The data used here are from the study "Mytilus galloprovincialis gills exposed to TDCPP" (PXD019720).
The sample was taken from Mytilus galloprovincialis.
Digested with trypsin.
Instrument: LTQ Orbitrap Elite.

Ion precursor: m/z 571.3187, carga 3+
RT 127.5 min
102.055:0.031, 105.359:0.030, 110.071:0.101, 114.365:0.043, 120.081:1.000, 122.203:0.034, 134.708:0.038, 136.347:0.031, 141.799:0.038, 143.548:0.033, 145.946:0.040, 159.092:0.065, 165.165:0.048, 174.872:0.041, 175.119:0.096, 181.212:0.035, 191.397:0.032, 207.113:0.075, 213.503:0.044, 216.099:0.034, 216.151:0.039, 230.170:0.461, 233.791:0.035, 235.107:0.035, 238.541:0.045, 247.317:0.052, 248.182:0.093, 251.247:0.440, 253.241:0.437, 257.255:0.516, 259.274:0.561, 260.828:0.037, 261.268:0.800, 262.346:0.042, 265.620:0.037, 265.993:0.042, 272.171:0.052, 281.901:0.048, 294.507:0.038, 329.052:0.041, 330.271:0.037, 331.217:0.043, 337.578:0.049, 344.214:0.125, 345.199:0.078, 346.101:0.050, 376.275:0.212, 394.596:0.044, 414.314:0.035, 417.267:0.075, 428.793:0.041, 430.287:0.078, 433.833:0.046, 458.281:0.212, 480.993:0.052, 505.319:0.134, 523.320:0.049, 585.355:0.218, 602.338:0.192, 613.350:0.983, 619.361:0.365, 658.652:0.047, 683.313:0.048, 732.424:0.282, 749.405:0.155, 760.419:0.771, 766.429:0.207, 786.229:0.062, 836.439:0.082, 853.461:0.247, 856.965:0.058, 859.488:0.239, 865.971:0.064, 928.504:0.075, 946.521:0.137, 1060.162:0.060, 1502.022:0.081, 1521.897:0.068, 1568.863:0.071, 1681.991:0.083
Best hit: [TMT6plex]-NTPAFVSFNEK[TMT6plex]
Estimated probability: 99%
Elemental formula: C73[13C]8H124N16[15N]2O22 | Monoisotopic mass: 1710.9347 Da | Explained intensity: 52% | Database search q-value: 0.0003 | Observed mass: 1710.934 Da
Labelled peaks: 102.055 = imm(E), 120.081 = imm(F), 207.113 = internal-SF-28, 230.170 = intact tag, 235.107 = internal-SF, 344.214 = b1, 376.275 = y1, 417.267 = a2, 505.319 = y2, 585.355 = a4, 602.338 = y3-17, 613.350 = b4, 619.361 = y3, 732.424 = a5, 749.405 = y4-17, 760.419 = b5, 766.429 = y4, 836.439 = y5-17, 853.461 = y5, 859.488 = b6, 928.504 = b7-18, 946.521 = b7